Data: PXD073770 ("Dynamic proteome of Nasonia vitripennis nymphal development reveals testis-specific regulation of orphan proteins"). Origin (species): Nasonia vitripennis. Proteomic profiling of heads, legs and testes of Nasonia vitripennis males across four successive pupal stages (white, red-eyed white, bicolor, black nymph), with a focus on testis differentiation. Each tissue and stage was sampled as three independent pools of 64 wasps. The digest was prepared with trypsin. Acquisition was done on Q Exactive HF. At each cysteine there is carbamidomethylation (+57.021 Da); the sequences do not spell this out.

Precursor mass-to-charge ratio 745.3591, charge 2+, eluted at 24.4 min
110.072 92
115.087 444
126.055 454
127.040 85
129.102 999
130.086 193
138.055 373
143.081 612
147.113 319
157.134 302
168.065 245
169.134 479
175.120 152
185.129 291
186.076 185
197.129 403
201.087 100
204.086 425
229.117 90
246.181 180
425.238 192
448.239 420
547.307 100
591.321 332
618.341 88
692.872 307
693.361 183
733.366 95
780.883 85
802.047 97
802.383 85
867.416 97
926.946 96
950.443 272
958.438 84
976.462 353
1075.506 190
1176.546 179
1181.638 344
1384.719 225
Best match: IAETNNNDAVSDVK
How sure: confident
Chemical formula: C60H100N18O26; Calculated mass: 1488.7056 Da; Mass error: -1.3 ppm; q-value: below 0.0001; Species: Nasonia vitripennis; Precursor neutral mass: 1488.704 Da; Order not shown by the fragments: I1-A2, S11-D12
Peak identities: y1-H2O 129.102 | y1-NH3 130.086 | y1 147.113 | a2 157.134 | b2 185.129 | y2 246.181 | y4 448.239 | y5 547.307 | y6 618.341 | y7 733.366 | y10 1075.506 | y11 1176.546